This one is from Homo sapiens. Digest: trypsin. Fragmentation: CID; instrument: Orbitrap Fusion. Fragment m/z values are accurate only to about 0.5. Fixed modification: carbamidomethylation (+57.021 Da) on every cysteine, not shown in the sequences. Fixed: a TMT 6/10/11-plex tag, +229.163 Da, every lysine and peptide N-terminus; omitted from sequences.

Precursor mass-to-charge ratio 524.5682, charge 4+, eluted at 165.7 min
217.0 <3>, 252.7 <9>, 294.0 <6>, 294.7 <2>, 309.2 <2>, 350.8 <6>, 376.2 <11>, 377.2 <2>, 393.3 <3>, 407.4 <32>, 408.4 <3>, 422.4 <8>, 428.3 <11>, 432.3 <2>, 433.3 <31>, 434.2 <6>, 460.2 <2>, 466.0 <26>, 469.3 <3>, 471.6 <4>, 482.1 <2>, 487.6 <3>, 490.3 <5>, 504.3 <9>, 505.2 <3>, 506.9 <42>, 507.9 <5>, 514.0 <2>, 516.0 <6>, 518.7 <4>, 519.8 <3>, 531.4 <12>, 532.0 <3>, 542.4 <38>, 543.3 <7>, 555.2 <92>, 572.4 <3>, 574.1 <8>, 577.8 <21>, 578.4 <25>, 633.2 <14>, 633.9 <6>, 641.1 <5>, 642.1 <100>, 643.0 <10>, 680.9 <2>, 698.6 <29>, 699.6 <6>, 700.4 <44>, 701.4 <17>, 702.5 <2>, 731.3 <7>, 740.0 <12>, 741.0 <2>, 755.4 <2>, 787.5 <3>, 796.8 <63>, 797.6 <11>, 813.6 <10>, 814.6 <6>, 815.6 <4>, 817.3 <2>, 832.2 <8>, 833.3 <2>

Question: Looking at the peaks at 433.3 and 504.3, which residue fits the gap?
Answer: The difference is 71.0, which corresponds to alanine (A), residue mass 71.0.

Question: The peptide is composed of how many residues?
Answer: Residues: 15.

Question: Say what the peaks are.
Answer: 376.2: y1+ +K | 433.3: y2+ +G | 504.3: y3+ +A | 252.7: y3++ | 542.4: y8++ | 577.8: y9++ +A | 642.1: y10++ +Q | 428.3: y10+++ | 698.6: y11++ +I | 466.0: y11+++ | 490.3: b2+ +LF | 700.4: b4+ +PL | 813.6: b5+ +I | 506.9: b7++ +QA | 740.0: b11++ | 796.8: b12++ +L | 377.2: y1+ iso1 | 434.2: y2+ iso1 | 505.2: y3+ iso1 | 814.6: b5+ iso1

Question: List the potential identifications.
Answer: LFPLIQAMHPTLAGK (prob. 0.99)

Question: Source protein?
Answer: Polyadenylate-binding protein 1 (PABPC1, P11940), residues 566 to 580 (not unique: other genes encoding it, 1).

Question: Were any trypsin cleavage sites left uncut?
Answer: Zero missed sites.

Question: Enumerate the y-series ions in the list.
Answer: y1, y2, y3, y8, y9, y10 and y11.